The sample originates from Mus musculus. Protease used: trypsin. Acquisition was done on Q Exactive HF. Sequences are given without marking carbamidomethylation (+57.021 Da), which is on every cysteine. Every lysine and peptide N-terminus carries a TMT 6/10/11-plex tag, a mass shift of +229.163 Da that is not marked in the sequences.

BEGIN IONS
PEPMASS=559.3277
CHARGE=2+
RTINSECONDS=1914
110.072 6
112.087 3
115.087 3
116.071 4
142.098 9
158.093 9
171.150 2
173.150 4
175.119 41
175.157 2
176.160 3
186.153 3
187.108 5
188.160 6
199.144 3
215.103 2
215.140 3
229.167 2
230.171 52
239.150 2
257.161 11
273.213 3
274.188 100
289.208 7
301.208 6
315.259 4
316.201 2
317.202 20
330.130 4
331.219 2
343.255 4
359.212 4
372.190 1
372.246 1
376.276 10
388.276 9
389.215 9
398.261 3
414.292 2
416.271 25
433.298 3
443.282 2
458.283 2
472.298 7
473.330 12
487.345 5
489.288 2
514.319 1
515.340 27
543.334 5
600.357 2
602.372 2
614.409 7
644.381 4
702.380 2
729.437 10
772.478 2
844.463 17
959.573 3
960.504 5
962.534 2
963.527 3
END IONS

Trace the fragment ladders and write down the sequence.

A precursor at m/z 559.3277 with charge 2+ means a neutral mass of 1116.641 Da.

y series (read from the C-terminus; start 19.018, water plus a proton):
y1 175.119: +156.101 = R
y2 274.188: +99.069 = V
y3 389.215: +115.027 = D
y? 702.380: +313.165 = a stretch that the mass alone does not identify
Between the last y ion and the whole peptide (MH+): 415.27 = a gap that may be S + V, after taking off the terminal +229.16 (this step gives no order)

b series, N-terminal end first, starting from the mass of a proton (1.007):
b1 317.202: +316.195 = S with the terminal +229.16
b2 416.271: +99.069 = V
b3 515.340: +99.069 = V
b4 614.409: +99.069 = V
b5 729.437: +115.028 = D
b6 844.463: +115.026 = D
From the last b ion to the whole peptide (MH+, less water): 255.17 = a gap that may be R + V (this step gives no order)

The assignment is SVVVDDVR, and calculation gives its mass as 1116.634 Da.

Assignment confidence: near certain, 99%
Peak assignments:
y(1) 175.119
y(2) 274.188
y(3) 389.215
y(6) 702.380
b(1) 317.202
b(2) 416.271
b(3) 515.340
b(4) 614.409
b(5) 729.437
b(6) 844.463
y(1)-NH3 158.093
y(2)-NH3 257.161
y(3)-NH3 372.190
b(2)-H2O 398.261
a(1) 289.208
a(2) 388.276
a(3) 487.345
internal VV-CO 171.150
internal VD-CO 187.108
internal VV 199.144
internal VD 215.103
internal VDD 330.130
immonium R-NH3 112.087
whole tag 230.171